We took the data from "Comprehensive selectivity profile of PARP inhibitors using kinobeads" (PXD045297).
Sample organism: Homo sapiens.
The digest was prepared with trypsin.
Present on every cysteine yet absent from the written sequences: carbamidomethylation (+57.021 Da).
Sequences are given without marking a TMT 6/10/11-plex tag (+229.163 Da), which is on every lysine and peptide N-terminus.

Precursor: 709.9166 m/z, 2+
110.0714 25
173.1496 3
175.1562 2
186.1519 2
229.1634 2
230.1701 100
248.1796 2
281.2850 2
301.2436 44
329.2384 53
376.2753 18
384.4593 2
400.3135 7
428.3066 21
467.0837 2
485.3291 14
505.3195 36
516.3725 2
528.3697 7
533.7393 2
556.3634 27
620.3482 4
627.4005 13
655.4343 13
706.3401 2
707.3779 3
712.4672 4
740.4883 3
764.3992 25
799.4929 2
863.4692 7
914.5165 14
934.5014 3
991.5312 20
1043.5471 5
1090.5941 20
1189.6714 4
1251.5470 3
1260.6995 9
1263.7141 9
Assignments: 230.1701 -> tag ion | 301.2436 -> a1 | 329.2384 -> b1 | 376.2753 -> y1 | 400.3135 -> a2 | 428.3066 -> b2 | 485.3291 -> b3 | 505.3195 -> y2 | 528.3697 -> a4 | 556.3634 -> b4 | 620.3482 -> y3 | 655.4343 -> b5 | 707.3779 -> y4 | 764.3992 -> y5 | 799.4929 -> b7 | 863.4692 -> y6 | 914.5165 -> b8 | 934.5014 -> y7 | 991.5312 -> y8 | 1043.5471 -> b9 | 1090.5941 -> y9
Match: VVGAVGSDEK - 0.99
Modified residues: only the fixed ones; Theoretical neutral mass: 1417.8182 Da; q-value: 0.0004; Source protein: Prostaglandin reductase 1 (PTGR1, Q14914); Location: 169-178; Order not fixed by the main ion series: none